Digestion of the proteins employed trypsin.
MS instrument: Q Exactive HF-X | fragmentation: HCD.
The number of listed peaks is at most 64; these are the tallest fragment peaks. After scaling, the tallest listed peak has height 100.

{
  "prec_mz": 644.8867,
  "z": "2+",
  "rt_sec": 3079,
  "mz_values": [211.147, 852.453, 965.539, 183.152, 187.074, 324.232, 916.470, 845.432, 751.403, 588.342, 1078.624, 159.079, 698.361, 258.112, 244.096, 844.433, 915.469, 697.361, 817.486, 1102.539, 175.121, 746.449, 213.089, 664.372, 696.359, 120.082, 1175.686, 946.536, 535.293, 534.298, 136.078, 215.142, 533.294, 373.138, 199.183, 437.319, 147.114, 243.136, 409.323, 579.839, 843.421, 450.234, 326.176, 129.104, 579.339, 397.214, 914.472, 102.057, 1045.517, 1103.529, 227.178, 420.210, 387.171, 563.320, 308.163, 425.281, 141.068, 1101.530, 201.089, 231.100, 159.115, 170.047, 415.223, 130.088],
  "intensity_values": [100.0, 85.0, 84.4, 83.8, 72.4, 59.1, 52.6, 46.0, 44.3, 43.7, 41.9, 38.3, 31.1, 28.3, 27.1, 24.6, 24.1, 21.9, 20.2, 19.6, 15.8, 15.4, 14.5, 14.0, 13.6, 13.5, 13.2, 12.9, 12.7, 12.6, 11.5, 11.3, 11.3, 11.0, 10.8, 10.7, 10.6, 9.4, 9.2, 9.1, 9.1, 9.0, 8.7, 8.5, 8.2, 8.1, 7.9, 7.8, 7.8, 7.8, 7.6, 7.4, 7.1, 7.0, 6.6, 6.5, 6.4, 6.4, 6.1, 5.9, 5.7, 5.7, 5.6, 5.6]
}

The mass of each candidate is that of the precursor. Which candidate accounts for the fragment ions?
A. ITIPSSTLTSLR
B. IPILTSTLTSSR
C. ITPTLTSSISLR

B, which is IPILTSTLTSSR. For the b and y ions, the match counts are 5 for A, 13 for B and 4 for C.

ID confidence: firm, 99%
Interpreted peaks: {"175.121": "y1", "183.152": "a2", "199.183": "internal IL-CO", "211.147": "b2", "215.142": "internal LT", "227.178": "internal IL", "324.232": "b3", "409.323": "a4", "425.281": "internal PILT", "437.319": "b4", "450.234": "y4", "563.320": "y5", "579.339": "y11-H2O++", "579.839": "y11-H2O++ M+1", "588.342": "y11++", "664.372": "y6", "751.403": "y7", "852.453": "y8", "965.539": "y9", "1078.624": "y10", "1175.686": "y11"}
Probably mixed in: DAGEAFYLNMR, 2+, precursor 643.80. Ions: b2 187.074, b3 244.096, b4 373.138, y3 420.210, y4 533.294, y5 696.359, y7 914.472